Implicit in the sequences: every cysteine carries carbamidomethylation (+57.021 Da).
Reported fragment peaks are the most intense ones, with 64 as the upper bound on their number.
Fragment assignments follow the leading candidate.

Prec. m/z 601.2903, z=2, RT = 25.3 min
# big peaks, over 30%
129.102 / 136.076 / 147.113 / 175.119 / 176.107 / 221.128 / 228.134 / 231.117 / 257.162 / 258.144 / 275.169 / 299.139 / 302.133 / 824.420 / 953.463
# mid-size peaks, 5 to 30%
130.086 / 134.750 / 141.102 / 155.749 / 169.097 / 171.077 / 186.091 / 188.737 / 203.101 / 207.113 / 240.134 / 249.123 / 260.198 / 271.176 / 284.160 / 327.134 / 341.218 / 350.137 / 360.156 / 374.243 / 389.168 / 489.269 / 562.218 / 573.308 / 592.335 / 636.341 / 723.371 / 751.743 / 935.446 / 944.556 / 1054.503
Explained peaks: {"y1+": 147.113, "y2+": 275.169, "y3+": 374.243, "y4+": 489.269, "y5+": 636.341, "y6+": 723.371, "y7+": 824.420, "y8+": 953.463, "y9+": 1054.503, "b2+": 249.123, "y1-H2O+": 129.102, "y1-NH3+": 130.086, "y2-H2O+": 257.162, "y2-NH3+": 258.144, "y8-H2O+": 935.446, "b2-H2O+": 231.117, "b3-H2O+": 360.156, "a2+": 221.128, "int VQ": 228.134, "int SFD": 350.137}
Matches:
* FTETSFDVQK 0.99
Mods: none | Calculated monoisotopic mass: 1200.5663 Da | Matched intensity: 57% | Backbone bonds with an ion: 9 of 9 | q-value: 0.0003

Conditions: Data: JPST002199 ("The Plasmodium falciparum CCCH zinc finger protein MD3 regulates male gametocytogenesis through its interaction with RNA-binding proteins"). Sample conditions: organism: Plasmodium falciparum. Proteins were digested with trypsin. Which fragmentation method? HCD.